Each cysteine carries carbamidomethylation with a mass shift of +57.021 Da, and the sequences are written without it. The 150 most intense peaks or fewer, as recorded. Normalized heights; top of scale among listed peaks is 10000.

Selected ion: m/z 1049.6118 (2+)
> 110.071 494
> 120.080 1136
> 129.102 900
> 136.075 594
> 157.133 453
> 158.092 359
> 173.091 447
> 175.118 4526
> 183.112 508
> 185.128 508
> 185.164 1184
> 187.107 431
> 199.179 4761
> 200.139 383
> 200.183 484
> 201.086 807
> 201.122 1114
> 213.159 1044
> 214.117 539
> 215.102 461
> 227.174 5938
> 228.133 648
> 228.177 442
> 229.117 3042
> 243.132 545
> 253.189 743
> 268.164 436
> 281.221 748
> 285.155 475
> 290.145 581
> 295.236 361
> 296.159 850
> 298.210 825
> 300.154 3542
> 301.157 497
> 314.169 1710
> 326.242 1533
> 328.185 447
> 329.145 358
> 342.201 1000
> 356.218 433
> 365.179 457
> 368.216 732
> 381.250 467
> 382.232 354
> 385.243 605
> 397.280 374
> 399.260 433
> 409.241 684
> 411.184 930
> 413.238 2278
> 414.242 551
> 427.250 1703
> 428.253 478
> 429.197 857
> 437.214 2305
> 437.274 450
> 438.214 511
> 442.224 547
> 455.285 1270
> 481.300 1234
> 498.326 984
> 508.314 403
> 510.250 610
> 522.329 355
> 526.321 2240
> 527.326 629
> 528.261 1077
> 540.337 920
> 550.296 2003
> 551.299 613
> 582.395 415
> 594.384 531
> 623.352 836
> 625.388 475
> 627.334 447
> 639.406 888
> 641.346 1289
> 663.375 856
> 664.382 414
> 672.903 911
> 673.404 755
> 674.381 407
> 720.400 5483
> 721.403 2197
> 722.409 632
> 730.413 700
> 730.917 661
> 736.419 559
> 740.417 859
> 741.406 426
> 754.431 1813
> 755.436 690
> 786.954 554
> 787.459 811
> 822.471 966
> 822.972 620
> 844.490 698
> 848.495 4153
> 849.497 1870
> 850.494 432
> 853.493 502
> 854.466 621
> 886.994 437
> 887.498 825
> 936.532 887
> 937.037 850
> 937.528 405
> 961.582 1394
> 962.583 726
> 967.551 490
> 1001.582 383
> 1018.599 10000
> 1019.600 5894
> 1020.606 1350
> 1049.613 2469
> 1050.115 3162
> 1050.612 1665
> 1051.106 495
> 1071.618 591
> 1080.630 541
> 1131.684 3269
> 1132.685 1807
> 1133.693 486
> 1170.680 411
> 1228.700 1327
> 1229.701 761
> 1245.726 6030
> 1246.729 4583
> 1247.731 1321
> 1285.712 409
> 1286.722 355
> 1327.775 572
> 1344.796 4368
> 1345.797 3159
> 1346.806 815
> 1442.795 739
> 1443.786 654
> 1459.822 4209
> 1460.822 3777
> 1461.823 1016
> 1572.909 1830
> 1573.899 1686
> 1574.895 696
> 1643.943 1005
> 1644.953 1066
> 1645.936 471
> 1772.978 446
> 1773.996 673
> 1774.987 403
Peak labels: [(175.118, "y_1"), (290.145, "y_2"), (437.214, "y_3"), (550.296, "y_4"), (663.375, "y_5"), (720.400, "y_6"), (848.495, "y_7"), (961.582, "y_8"), (1018.599, "y_9"), (1131.684, "y_10"), (1245.726, "y_11"), (1344.796, "y_12"), (672.903, "y_12(2+)"), (1459.822, "y_13"), (730.413, "y_13(2+)"), (1572.909, "y_14"), (786.954, "y_14(2+)"), (1643.943, "y_15"), (822.471, "y_15(2+)"), (1772.978, "y_16"), (886.994, "y_16(2+)"), (936.532, "y_17(2+)"), (227.174, "b_2"), (326.242, "b_3"), (455.285, "b_4"), (526.321, "b_5"), (639.406, "b_6"), (754.431, "b_7"), (853.493, "b_8"), (967.551, "b_9"), (1080.630, "b_10"), (158.092, "y_1-NH3"), (1001.582, "y_9-NH3"), (1228.700, "y_11-NH3"), (1327.775, "y_12-NH3"), (1442.795, "y_13-NH3"), (437.274, "b_4-H2O"), (508.314, "b_5-H2O"), (736.419, "b_7-H2O"), (199.179, "a_2"), (498.326, "a_5"), (1049.613, "precursor(2+)"), (157.133, "internal AL-CO"), (173.091, "internal EA-CO"), (185.128, "internal AL"), (185.164, "internal LV-CO"), (187.107, "internal DV-CO"), (200.139, "internal NI-CO"), (201.086, "internal EA"), (201.122, "internal VE-CO"), (213.159, "internal LV"), (214.117, "internal VN"), (215.102, "internal DV"), (228.133, "internal NI"), (229.117, "internal VE"), (285.155, "internal NIG"), (296.159, "internal EAL-H2O"), (300.154, "internal VEA"), (314.169, "internal EAL"), (328.185, "internal LDV"), (329.145, "internal DVN"), (342.201, "internal LVE"), (413.238, "internal LVEA"), (429.197, "internal EALD"), (120.080, "imm(F)"), (200.183, "a_2 iso1"), (228.177, "b_2 iso1"), (301.157, "internal VEA iso1"), (414.242, "internal LVEA iso1"), (438.214, "y_3 iso1"), (527.326, "b_5 iso1"), (551.299, "y_4 iso1"), (664.382, "y_5 iso1"), (673.404, "y_12(2+) iso1"), (721.403, "y_6 iso1"), (722.409, "y_6 iso2"), (730.917, "y_13(2+) iso1"), (755.436, "b_7 iso1"), (787.459, "y_14(2+) iso1"), (822.972, "y_15(2+) iso1"), (849.497, "y_7 iso1"), (850.494, "y_7 iso2"), (887.498, "y_16(2+) iso1"), (937.037, "y_17(2+) iso1"), (962.583, "y_8 iso1"), (1019.600, "y_9 iso1"), (1020.606, "y_9 iso2"), (1050.115, "precursor(2+) iso1"), (1050.612, "precursor(2+) iso2"), (1051.106, "precursor(2+) iso3"), (1132.685, "y_10 iso1"), (1133.693, "y_10 iso2"), (1229.701, "y_11-NH3 iso1"), (1246.729, "y_11 iso1"), (1247.731, "y_11 iso2"), (1345.797, "y_12 iso1"), (1346.806, "y_12 iso2"), (1443.786, "y_13-NH3 iso1"), (1460.822, "y_13 iso1"), (1461.823, "y_13 iso2"), (1573.899, "y_14 iso1"), (1574.895, "y_14 iso2"), (1644.953, "y_15 iso1"), (1773.996, "y_16 iso1"), (1774.987, "y_16 iso2")]
Putative IDs:
1) LLVEALDVNIGIKGLIFDR - very high
Bond coverage: 17 of 18; From protein: Gamma-butyrobetaine dioxygenase (BBOX1, O75936); Protein positions: 53-71; Order not shown by the fragments: none

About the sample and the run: Sample: Homo sapiens. Enzyme: trypsin. Fragmentation method: HCD.